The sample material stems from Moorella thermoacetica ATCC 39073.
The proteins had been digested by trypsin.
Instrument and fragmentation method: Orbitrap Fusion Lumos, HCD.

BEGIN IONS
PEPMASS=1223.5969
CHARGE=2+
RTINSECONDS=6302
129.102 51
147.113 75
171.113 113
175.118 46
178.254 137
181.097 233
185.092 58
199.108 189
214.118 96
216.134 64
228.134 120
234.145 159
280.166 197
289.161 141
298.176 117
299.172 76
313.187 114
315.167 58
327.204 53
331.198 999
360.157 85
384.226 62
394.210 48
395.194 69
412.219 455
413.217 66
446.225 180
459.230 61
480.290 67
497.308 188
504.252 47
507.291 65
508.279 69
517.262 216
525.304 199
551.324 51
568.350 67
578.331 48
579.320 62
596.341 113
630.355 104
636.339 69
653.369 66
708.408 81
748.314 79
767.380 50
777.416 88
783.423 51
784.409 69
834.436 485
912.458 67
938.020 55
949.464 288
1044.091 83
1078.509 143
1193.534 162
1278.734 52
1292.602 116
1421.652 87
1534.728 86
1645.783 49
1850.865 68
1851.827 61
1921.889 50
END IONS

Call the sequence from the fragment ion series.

The precursor, m/z 1223.5969 with charge state 2+, has neutral mass 2445.179 Da.

y series, read from the C-terminus, starting from water plus a proton (19.018):
y1 147.113: +128.095 = K
y2 234.145: +87.032 = S
y3 331.198: +97.053 = P
y4 446.225: +115.027 = D
y5 517.262: +71.037 = A
y7 777.416: +260.154 = a gap (could be F + L/I, in either order)
y8 834.436: +57.020 = G
y9 949.464: +115.028 = D
y10 1078.509: +129.045 = E
y11 1193.534: +115.025 = D
y12 1292.602: +99.068 = V
y13 1421.652: +129.050 = E
y14 1534.728: +113.076 = L/I
y 1850.865: +316.137 = a gap (could be C(+57.02) + R, in either order)
y 1921.889: +71.024 = A
From the end of the y ladder to the whole peptide (MH+): 524.30 = a gap of unknown composition

In the b series, reading runs from the N-terminus and begins at a proton (1.007):
b2 199.108: +198.101 = a gap (could be P + T, in either order)
b3 298.176: +99.068 = V
b4 412.219: +114.043 = N
b5 525.304: +113.085 = L/I
b6 596.341: +71.037 = A
b7 653.369: +57.028 = G
b8 784.409: +131.040 = M
b9 912.458: +128.049 = Q

Result: <gap 198.101>VNLAGMQLEVDEDG<gap 260.154>ADPSK, incomplete where a mass is shown. Leu and Ile weigh the same, so both are written L.

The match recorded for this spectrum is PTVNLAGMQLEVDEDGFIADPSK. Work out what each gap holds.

PT accounts for the 198.101 gap (calc. 198.100).
FI accounts for the 260.154 gap (calc. 260.152).
Total: 2445.173 Da calculated, 2445.179 Da from the precursor.

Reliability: secure
Explained peaks:
m/z 129.102: y1-H2O
m/z 147.113: y1
m/z 171.113: a2
m/z 181.097: b2-H2O
m/z 185.092: internal PS
m/z 199.108: b2
m/z 214.118: internal VN
m/z 216.134: y2-H2O
m/z 228.134: internal NL
m/z 234.145: y2
m/z 280.166: b3-H2O
m/z 298.176: b3
m/z 299.172: internal NLA
m/z 313.187: y3-H2O
m/z 315.167: internal TVN
m/z 327.204: internal VNL
m/z 331.198: y3
m/z 384.226: a4
m/z 394.210: b4-H2O
m/z 395.194: b4-NH3
m/z 412.219: b4
m/z 446.225: y4
m/z 497.308: a5
m/z 507.291: b5-H2O
m/z 508.279: b5-NH3
m/z 517.262: y5
m/z 525.304: b5
m/z 568.350: a6
m/z 578.331: b6-H2O
m/z 579.320: b6-NH3
m/z 596.341: b6
m/z 636.339: b7-NH3
m/z 653.369: b7
m/z 767.380: b8-NH3
m/z 777.416: y7
m/z 784.409: b8
m/z 834.436: y8
m/z 912.458: b9
m/z 949.464: y9
m/z 1078.509: y10
m/z 1193.534: y11
m/z 1292.602: y12
m/z 1421.652: y13
m/z 1534.728: y14
m/z 1850.865: y17
m/z 1921.889: y18